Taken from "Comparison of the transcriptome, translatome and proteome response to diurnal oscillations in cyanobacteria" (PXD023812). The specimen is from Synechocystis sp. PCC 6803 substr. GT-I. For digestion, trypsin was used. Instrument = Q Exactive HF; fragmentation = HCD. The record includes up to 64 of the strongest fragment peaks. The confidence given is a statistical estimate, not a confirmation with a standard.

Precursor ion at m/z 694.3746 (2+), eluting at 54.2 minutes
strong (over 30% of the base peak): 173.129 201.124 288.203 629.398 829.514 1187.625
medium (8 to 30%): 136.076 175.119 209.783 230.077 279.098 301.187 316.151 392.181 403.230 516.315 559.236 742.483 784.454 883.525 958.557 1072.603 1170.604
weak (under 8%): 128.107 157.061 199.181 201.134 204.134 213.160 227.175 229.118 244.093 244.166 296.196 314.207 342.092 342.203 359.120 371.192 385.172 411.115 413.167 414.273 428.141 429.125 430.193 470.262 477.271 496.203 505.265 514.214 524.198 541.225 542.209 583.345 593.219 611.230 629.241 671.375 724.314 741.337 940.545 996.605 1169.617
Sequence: SLDNESILLDLR
Est. probability: 99%
Mods: none; Calculated monoisotopic mass: 1386.7355 Da; Precursor mass error: -0.6 ppm; Bonds covered: 10 of 11; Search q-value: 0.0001; Species: Synechocystis sp.; Order taken from the database: S1-L2
Matched peaks: 175.119 is y1 +R; 288.203 is y2 +L; 403.230 is y3 +D; 516.315 is y4 +L; 629.398 is y5 +L; 742.483 is y6 +I; 829.514 is y7 +S; 958.557 is y8 +E; 1072.603 is y9 +N; 1187.625 is y10 +D; 201.124 is b2 +SL; 316.151 is b3 +D; 430.193 is b4 +N; 559.236 is b5 +E; 940.545 is y8-18; 1169.617 is y10-18; 1170.604 is y10-17; 413.167 is b4-17; 541.225 is b5-18; 542.209 is b5-17; 629.241 is b6-17; 741.337 is b7-18; 173.129 is a2; 199.181 is internal IL-28; 227.175 is internal IL; 229.118 is internal LD; 230.077 is internal DN; 244.093 is internal NE; 296.196 is internal SIL-18; 314.207 is internal SIL; 342.203 is internal LLD; 359.120 is internal DNE